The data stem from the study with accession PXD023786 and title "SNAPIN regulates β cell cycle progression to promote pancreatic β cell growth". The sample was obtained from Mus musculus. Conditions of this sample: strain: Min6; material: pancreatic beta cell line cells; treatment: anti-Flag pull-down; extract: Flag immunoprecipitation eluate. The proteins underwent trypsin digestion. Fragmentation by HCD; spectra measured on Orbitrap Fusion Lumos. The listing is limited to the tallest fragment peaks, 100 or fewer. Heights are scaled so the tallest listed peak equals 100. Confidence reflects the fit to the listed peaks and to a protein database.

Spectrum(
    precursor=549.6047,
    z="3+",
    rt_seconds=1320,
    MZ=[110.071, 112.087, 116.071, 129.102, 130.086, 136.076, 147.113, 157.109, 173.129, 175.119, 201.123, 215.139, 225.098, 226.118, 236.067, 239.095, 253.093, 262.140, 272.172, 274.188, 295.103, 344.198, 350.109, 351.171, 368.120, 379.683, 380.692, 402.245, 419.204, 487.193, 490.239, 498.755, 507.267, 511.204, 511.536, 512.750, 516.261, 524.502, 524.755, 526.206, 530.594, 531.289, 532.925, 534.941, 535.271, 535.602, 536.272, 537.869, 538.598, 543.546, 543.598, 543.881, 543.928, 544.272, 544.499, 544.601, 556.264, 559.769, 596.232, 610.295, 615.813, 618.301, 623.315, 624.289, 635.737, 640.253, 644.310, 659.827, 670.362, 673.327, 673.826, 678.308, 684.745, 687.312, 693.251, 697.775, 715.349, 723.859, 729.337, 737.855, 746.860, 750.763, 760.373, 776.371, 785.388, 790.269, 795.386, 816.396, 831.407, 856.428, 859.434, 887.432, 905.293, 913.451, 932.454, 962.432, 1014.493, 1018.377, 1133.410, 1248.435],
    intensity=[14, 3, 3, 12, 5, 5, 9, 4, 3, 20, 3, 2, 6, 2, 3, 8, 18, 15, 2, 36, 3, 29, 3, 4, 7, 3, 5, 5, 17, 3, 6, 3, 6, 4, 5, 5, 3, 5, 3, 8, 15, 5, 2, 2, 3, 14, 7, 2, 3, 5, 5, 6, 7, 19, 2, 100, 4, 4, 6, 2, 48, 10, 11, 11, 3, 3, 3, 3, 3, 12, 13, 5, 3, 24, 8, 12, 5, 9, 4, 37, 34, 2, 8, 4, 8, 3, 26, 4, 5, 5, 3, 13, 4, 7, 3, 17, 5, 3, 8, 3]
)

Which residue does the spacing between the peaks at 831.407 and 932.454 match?
Peak-to-peak difference 101.047; matches threonine (T), residue mass 101.048.

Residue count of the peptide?
A total of 15 residues.

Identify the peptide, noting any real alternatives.
SRGNTQATAHSFDVR, high, 99%

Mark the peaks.
110.071 = Imm-H | 112.087 = Imm-R-NH3 | 157.109 = y1-H2O | 175.119 = y1 | 274.188 = y2 | 380.692 = y6++ | 487.193 = int(HSFD) | 512.750 = b10++ | 543.598 = p-H2O+++ | 543.928 = p-NH3+++ | 556.264 = b11++ | 623.315 = y5 | 644.310 = b6 | 673.826 = y12++ | 678.308 = b13-H2O++ | 687.312 = b13++ | 715.349 = b7 | 760.373 = y6 | 816.396 = b8 | 831.407 = y7 | 859.434 = a9 | 887.432 = b9 | 932.454 = y8
Looks chimeric with: RFDAQTGADREVQR (3+), giving 402.245 = y3 | 419.204 = b3 | 490.239 = b4 | 531.289 = y4 | 618.301 = b5 | 776.371 = b7 | 962.432 = b9